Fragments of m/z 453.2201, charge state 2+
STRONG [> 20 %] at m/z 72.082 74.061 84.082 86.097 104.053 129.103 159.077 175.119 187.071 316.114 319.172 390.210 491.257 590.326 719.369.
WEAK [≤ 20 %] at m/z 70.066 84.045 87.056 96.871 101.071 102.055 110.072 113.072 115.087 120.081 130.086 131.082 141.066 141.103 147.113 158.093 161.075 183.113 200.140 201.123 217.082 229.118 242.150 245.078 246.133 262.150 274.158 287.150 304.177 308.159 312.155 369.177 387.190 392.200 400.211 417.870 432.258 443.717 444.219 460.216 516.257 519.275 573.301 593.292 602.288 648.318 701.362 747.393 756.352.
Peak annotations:
- 175.119: y1+ +R
- 262.150: y2+ +S
- 319.172: y3+ +G
- 390.210: y4+ +A
- 491.257: y5+ +T
- 246.133: y5++
- 590.326: y6+ +V
- 719.369: y7+ +E
- 187.071: b2+ +AD
- 316.114: b3+ +E
- 158.093: y1-NH3+
- 573.301: y6-NH3+
- 287.150: y6-NH3++
- 701.362: y7-H2O+
- 159.077: a2+
- 444.219: prec-H2O++
- 183.113: internal-VT-H2O
- 201.123: internal-VT
- 217.082: internal-DE-CO
- 229.118: internal-EV
- 245.078: internal-DE
- 72.082: imm(V)
- 74.061: imm(T)
- 84.045: imm(E-H2O)
- 102.055: imm(E)
Leading candidate: ADEVTAGSR 99%
PTMs: none | Precursor mass error: +0.7 ppm | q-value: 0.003

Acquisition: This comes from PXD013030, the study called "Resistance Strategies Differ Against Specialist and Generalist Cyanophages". Experimental condition: organism: Synechococcus; treatment: cyanophage infection. The protease here was trypsin. Recorded with HCD fragmentation (instrument: Q Exactive).